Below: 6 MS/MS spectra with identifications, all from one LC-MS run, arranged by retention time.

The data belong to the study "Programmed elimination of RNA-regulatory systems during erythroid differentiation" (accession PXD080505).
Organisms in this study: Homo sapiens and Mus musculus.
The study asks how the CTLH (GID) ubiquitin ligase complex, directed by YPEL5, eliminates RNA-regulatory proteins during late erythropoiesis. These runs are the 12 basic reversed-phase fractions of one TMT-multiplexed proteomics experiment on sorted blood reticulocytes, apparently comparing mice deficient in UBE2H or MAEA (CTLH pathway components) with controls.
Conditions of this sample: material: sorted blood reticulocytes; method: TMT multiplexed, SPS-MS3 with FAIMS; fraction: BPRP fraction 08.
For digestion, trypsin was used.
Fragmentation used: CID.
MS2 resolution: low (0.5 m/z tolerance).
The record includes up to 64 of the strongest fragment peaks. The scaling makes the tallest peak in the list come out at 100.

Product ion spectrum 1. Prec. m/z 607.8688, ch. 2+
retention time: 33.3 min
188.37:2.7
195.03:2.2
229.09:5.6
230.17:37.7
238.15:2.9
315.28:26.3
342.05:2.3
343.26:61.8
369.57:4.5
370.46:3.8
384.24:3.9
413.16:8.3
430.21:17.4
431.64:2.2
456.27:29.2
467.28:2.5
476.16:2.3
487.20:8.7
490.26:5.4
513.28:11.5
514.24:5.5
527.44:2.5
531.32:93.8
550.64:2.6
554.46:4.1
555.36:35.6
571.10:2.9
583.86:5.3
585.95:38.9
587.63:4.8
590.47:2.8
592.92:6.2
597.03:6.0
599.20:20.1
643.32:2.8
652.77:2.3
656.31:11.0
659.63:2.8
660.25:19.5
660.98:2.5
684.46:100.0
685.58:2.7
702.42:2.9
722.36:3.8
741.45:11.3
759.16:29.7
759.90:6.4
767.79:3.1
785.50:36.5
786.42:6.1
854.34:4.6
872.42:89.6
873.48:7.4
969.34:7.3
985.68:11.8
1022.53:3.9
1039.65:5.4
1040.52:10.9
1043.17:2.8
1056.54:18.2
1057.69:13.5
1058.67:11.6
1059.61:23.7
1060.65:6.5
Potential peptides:
1) (tmt)-ILVETPSAR (confidence 99%)
Residues whose order the peaks leave open: P6-A8
Ion assignments: y2-NH3 229.09, a1 315.28, b1 343.26, y4-NH3 413.16, y4 430.21, b2 456.27, y5-H2O 513.28, a3 527.44, y5 531.32, b3 555.36, y6-NH3 643.32, y6 660.25, b4 684.46, b4 13C 685.58, b5 785.50, b5 13C 786.42, y8-H2O 854.34, y8 872.42, y8 13C 873.48, b8-H2O 1022.53, b8 1040.52

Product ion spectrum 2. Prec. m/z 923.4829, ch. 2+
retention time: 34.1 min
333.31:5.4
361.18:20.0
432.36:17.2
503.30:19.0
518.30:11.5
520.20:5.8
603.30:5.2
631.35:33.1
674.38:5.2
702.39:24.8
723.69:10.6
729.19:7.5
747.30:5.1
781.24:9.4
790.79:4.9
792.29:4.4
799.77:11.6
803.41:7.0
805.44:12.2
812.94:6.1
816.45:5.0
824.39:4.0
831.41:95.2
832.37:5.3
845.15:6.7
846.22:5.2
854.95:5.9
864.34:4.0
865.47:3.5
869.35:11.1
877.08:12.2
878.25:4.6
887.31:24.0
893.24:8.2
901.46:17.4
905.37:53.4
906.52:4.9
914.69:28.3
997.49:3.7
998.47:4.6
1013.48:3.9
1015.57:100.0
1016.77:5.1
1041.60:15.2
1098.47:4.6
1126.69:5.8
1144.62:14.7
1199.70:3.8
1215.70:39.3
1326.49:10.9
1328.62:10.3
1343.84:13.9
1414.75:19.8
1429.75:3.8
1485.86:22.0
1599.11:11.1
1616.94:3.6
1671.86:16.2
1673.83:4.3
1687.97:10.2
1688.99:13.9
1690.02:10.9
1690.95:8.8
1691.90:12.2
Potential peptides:
1) (tmt)-MAAQAEPIGTETLER (confidence 99%)
Residues whose order the peaks leave open: P7-I8, L13-E14
Ion assignments: a1 333.31, b1 361.18, b2 432.36, b3 503.30, y4 518.30, a4 603.30, b4 631.35, a5 674.38, b5 702.39, a6 803.41, y7 805.44, b6 831.41, b6 13C 832.37, y8-NH3 901.46, precursor-H2O++ 914.69, y9-H2O 997.49, y9-NH3 998.47, y9 1015.57, b8 1041.60, b9 1098.47, y10-H2O 1126.69, y10 1144.62, b10 1199.70, y11 1215.70, b11 1328.62, y12 1343.84, y13 1414.75, b12 1429.75, y14 1485.86, b14 1671.86

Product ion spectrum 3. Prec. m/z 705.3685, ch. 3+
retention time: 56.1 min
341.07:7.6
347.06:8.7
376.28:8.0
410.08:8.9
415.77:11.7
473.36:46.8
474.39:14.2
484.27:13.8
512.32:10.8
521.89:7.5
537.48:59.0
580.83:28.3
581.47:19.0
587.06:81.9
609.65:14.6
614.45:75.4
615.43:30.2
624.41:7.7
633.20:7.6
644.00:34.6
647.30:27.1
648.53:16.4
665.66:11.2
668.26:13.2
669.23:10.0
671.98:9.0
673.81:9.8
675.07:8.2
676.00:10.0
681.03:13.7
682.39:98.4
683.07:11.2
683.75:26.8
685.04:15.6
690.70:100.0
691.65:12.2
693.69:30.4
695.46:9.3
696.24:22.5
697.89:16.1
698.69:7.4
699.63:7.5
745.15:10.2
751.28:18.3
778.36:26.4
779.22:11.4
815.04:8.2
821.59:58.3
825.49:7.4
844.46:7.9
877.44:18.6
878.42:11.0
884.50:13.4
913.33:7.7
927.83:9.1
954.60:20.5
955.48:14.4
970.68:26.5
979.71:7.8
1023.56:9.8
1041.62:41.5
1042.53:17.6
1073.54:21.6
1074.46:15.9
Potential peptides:
1) (tmt)-LTGLPGGESPVVMYHGDR (confidence 99%)
Residues whose order the peaks leave open: L1-L4, P5-G6, P10-V11
Ion assignments: y3 347.06, a3 473.36, y4 484.27, b9-H2O++ 512.32, y9++ 537.48, y10++ 580.83, b4 614.45, b4 13C 615.43, y5 647.30, y12++ 673.81, precursor-H2O+++ 699.63, y6 778.36, y6 13C 779.22, b7 825.49, y7 877.44, y7 13C 878.42, b15++ 884.50, b16++ 913.33, b8 954.60, b8 13C 955.48, b17++ 970.68, b9-H2O 1023.56, b9 1041.62, b9 13C 1042.53, y9 1073.54, y9 13C 1074.46

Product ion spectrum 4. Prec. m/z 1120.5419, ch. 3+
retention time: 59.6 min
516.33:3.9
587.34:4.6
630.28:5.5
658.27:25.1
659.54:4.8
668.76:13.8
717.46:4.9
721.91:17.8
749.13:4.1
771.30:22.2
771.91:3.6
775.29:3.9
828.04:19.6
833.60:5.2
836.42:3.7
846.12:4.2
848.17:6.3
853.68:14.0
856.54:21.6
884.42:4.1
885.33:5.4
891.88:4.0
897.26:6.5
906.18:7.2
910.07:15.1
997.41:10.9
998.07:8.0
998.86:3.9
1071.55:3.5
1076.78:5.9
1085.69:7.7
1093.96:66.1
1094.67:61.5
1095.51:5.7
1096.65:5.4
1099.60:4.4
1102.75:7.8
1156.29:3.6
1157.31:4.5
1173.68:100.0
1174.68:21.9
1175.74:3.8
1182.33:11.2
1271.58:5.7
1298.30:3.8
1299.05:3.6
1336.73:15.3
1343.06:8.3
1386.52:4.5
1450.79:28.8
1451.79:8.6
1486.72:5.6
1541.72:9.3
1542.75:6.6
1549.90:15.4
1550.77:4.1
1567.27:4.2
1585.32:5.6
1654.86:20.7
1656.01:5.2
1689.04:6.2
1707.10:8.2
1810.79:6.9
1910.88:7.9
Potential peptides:
1) (tmt)-GGEGGAPEINC(cam)NGVIGVVNYPENSNNETLR (confidence 90%)
Residues whose order the peaks leave open: G1-G5, P7-E8, N10-C11, N12-G13, G16-V17, P21-N23, S24-R30
Ion assignments: b5 587.34, b6 658.27, y11++ 668.76, b13++ 721.91, b15++ 828.04, y7 833.60, y15++ 853.68, b16++ or a8 856.54, b8 884.42, b17-H2O++ 897.26, b17++ 906.18, y16++ 910.07, b9 997.41, b20++ 1093.96, y10 1173.68, y10 13C 1174.68, y21++ 1182.33, b11 1271.58, y11 1336.73, y24-H2O++ or y24-NH3++ 1343.06, y12 1450.79, y12 13C 1451.79, b14 1541.72, b14 13C 1542.75, y13 1549.90, y13 13C 1550.77, b15 1654.86, b15 13C 1656.01, b17 1810.79

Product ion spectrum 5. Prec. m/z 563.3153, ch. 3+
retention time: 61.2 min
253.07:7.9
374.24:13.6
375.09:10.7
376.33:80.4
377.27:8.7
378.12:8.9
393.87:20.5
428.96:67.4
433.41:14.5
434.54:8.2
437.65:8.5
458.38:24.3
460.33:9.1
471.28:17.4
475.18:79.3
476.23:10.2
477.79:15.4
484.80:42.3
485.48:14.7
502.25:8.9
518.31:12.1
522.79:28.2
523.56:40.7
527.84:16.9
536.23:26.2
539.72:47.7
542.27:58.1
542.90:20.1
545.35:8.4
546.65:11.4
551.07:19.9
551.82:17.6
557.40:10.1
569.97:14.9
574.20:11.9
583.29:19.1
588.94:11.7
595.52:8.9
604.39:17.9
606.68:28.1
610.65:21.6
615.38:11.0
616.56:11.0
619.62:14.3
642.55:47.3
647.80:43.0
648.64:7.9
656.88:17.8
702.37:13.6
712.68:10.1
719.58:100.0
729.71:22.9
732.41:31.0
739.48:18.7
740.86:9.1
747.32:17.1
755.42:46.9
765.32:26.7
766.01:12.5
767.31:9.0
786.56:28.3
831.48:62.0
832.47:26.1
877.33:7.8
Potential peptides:
1) (tmt)-SLGELGYESFK(tmt) (confidence 90%)
Residues whose order the peaks leave open: S1-L5
Ion assignments: y1 376.33, y1 13C 377.27, b6++ 393.87, y2 523.56, b8++ 539.72, y3 610.65, b5 729.71, y4 739.48, b6 786.56

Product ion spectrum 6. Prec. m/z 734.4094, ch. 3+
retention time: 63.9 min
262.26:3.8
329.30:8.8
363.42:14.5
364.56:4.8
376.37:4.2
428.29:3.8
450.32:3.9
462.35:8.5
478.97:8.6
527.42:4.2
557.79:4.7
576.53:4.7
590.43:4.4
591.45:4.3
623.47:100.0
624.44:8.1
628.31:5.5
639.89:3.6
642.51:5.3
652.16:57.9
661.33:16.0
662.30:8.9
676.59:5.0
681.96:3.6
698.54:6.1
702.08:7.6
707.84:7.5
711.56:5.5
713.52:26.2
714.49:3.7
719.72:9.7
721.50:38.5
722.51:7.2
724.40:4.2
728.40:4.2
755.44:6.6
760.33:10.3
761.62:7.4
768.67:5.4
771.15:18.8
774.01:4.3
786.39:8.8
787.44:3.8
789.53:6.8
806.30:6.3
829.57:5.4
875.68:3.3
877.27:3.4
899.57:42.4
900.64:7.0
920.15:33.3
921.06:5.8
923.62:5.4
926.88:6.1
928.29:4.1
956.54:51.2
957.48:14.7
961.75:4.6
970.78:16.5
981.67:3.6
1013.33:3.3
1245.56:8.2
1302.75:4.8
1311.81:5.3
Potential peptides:
1) (tmt)-VVEATGLGPPQYVAQVTSR (confidence 99%)
Residues whose order the peaks leave open: E3-A4, T5-G6, P10-Q11, S18-R19
Ion assignments: y2 262.26, b1 329.30, y3 363.42, y3 13C 364.56, b2 428.29, y4 462.35, b8++ 478.97, b9++ 527.42, y5 590.43, y11++ 623.47, b4 628.31, b11++ 639.89, y12++ 652.16, y6 661.33, y6 13C 662.30, b12++ 721.50, y7 760.33, b13++ 771.15, b6 786.39, b7 899.57, b7 13C 900.64, b16++ 920.15, y8 923.62, b8 956.54, b8 13C 957.48, b17++ 970.78, y11 1245.56, y12 1302.75